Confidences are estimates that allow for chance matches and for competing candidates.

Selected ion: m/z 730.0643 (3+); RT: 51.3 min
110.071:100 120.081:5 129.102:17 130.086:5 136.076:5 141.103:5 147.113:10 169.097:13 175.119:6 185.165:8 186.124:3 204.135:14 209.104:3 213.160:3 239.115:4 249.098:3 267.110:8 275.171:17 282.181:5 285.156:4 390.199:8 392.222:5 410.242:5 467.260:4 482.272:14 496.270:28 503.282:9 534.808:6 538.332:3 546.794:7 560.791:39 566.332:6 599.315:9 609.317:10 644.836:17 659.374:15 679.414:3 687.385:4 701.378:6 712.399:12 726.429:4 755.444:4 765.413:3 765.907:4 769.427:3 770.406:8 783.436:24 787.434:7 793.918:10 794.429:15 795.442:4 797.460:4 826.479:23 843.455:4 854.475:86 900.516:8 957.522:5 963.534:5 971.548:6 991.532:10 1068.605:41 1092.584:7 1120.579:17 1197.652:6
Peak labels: 110.071 -> H immonium; 129.102 -> y1-H2O; 130.086 -> y1-NH3; 141.103 -> PA-CO internal; 147.113 -> y1; 169.097 -> PA internal; 185.165 -> VL-CO internal; 186.124 -> y2-H2O; 204.135 -> y2; 209.104 -> AH internal; 213.160 -> VL internal; 239.115 -> HE-CO internal; 249.098 -> HE-H2O internal; 267.110 -> HE internal; 275.171 -> y3; 282.181 -> PAI internal; 285.156 -> QGV internal; 390.199 -> y4; 392.222 -> b7++; 410.242 -> PAIQ internal; 467.260 -> PAIQG internal; 496.270 -> b9++; 503.282 -> y5; 534.808 -> y11++; 560.791 -> b10++; 566.332 -> PAIQGV internal; 599.315 -> b5; 609.317 -> b11++; 644.836 -> b12++; 659.374 -> y7; 701.378 -> b13++; 712.399 -> b6; 755.444 -> a7; 765.413 -> b14++; 769.427 -> y8-H2O; 770.406 -> y8-NH3; 783.436 -> b7; 787.434 -> y8; 793.918 -> b15++; 795.442 -> y16++; 826.479 -> a8; 843.455 -> b16++; 854.475 -> b8; 900.516 -> y9; 963.534 -> a9; 971.548 -> y10; 991.532 -> b9; 1068.605 -> y11; 1092.584 -> a10; 1120.579 -> b10; 1197.652 -> y12
Putative IDs:
1) RLEAELAAHEPAIQGVLDAGK (confident, 99%)
Elemental formula: C95H158N28O31
Precursor error: +2.9 ppm
Bonds covered: 16 of 20
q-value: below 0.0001
Protein match: Spectrin alpha chain, non-erythrocytic 1 (SPTAN1, G1T346)
Protein's organism: Oryctolagus cuniculus

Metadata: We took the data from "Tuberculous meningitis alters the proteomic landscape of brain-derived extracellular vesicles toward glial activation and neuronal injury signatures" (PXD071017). Organism(s): Oryctolagus cuniculus. Conditions of this sample: material: brain-derived extracellular vesicles. Digestion: trypsin. Spectra from Orbitrap Exploris 240.